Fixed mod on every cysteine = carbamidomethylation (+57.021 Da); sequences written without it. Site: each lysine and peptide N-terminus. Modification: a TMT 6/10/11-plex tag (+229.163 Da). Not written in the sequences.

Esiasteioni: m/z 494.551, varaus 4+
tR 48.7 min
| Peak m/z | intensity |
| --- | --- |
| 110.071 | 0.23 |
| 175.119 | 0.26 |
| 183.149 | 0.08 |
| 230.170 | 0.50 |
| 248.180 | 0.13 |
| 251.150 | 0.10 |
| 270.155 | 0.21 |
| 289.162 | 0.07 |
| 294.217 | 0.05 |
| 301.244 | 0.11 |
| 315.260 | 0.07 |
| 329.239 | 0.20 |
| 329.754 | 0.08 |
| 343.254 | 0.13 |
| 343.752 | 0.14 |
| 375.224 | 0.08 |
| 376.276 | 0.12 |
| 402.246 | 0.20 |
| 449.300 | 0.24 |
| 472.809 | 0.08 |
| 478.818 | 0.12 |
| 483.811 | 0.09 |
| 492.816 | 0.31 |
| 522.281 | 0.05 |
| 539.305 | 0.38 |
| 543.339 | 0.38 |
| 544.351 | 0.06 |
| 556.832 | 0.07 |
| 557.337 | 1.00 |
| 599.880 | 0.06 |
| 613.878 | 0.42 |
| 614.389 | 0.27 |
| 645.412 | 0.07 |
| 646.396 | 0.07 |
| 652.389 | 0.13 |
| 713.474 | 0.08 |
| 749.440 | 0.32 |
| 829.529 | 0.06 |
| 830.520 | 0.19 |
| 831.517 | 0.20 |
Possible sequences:
- KVPNSELPIHINR - 99%
Modified residues: only the fixed ones
Chemical formula: C83[13C]8H153N23[15N]2O23
Backbone bonds with an ion: 11 of 12
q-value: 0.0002
Order not fixed by the main ion series: P3-N4
Labelled peaks: 110.071 H immonium, 175.119 y1, 230.170 intact tag, 251.150 internal IH, 270.155 y4 2+, 289.162 y2, 294.217 b1 2+, 343.752 b2 2+, 375.224 y6 2+, 402.246 y3, 449.300 b4 2+, 483.811 b5-H2O 2+, 492.816 b5 2+, 522.281 y4-NH3, 539.305 y4, 557.337 b6 2+, 613.878 b7 2+, 652.389 y5, 749.440 y6

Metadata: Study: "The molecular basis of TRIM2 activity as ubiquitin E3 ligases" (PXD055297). The study covers Homo sapiens and Mus musculus. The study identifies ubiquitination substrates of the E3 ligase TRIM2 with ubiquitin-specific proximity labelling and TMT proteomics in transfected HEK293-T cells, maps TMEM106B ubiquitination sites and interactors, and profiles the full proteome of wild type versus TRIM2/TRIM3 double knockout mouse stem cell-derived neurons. Peptides were produced with trypsin as the protease. The peptide ions were fragmented by HCD.